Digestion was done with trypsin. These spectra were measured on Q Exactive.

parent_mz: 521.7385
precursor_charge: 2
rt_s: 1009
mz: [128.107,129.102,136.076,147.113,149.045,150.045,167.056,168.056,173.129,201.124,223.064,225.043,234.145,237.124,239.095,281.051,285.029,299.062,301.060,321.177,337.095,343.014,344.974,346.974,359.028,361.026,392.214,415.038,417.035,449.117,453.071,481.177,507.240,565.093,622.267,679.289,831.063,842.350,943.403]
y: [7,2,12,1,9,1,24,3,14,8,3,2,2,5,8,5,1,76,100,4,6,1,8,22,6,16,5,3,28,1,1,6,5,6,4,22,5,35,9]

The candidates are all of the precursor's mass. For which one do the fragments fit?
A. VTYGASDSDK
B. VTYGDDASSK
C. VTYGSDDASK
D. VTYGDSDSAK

Option B: VTYGDDASSK.

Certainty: high, 99%
Marked peaks: 129.10 y1-H2O | 136.08 Imm-Y | 147.11 y1 | 173.13 a2 | 201.12 b2 | 234.15 y2 | 321.18 y3 | 392.21 y4 | 507.24 y5 | 622.27 y6 | 679.29 y7 | 842.35 y8 | 943.40 y9